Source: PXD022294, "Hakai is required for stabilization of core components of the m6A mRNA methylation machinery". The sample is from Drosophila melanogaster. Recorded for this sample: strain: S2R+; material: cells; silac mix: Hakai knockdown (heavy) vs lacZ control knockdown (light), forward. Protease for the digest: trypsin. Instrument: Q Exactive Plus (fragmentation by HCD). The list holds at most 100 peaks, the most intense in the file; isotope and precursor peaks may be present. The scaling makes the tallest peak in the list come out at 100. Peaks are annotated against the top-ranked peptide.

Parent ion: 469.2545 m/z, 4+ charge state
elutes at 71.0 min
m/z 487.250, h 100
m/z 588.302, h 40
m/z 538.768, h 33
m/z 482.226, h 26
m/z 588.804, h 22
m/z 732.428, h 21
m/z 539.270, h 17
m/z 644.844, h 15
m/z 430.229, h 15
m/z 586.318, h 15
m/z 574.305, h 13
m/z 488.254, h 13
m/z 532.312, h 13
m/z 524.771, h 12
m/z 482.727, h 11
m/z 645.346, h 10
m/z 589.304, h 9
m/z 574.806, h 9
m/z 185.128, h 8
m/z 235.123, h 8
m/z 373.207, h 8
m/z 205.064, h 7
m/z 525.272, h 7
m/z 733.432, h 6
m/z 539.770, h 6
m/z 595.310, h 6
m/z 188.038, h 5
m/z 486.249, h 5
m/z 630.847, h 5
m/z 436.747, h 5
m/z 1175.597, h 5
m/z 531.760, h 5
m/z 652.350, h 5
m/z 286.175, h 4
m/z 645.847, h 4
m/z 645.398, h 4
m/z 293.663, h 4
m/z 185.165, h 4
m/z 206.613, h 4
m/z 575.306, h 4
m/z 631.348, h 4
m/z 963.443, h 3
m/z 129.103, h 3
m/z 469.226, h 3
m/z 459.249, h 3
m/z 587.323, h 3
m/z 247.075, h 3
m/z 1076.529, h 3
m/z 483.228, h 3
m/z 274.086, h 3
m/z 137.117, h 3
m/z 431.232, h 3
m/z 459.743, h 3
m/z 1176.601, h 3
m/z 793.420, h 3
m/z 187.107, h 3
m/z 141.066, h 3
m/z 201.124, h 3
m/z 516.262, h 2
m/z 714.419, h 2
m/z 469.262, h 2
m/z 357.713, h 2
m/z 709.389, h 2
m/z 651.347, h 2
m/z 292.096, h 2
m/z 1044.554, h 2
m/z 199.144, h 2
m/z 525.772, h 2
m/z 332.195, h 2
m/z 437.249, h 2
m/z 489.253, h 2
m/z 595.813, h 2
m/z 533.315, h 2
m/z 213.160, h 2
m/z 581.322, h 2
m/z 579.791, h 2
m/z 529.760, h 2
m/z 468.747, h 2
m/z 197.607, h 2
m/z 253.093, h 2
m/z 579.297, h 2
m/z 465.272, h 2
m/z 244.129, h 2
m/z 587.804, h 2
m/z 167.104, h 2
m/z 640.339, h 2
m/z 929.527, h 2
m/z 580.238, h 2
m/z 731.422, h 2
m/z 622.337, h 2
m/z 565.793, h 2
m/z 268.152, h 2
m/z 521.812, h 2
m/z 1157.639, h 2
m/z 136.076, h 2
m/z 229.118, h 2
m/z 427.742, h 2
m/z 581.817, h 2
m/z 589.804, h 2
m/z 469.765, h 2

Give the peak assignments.
185.13 [y1+], 185.17 [internal IV-CO], 187.11 [y3++], 201.12 [internal DI-CO], 206.61 [y4-H2O++], 213.16 [internal IV], 229.12 [internal DI], 235.12 [y5-H2O++], 244.13 [y5++], 247.08 [b2+], 253.09 [internal HD], 286.18 [y2+], 293.66 [y6++], 373.21 [y3+], 430.23 [y4+], 431.23 [y4+ isotope], 482.23 [b8++], 482.73 [b8++ isotope], 483.23 [b8++ 2nd isotope], 487.25 [y5+], 488.25 [y5+ isotope], 489.25 [y5+ 2nd isotope], 529.76 [b9-H2O++], 538.77 [b9++], 539.27 [b9++ isotope], 539.77 [b9++ 2nd isotope], 579.30 [b10-H2O++], 579.79 [b10-NH3++], 586.32 [y6+], 587.32 [y6+ isotope], 588.30 [b10++], 588.80 [b10++ isotope], 589.30 [b10++ 2nd isotope], 589.80 [b10++ 3rd isotope], 644.84 [b11++], 645.35 [b11++ isotope], 645.85 [b11++ 2nd isotope], 963.44 [b8+], 1076.53 [b9+], 1175.60 [b10+], 1176.60 [b10+ isotope]

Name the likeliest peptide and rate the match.
* MDK[+8.0142]SQIHDIVLVGGSTR[+10.0083] [high]

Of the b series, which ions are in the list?
b2, b8, b9, b10 and b11.

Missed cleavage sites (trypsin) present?
There are none.

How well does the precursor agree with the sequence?
The theoretical m/z is 469.2534, which gives an error of +2.3 ppm.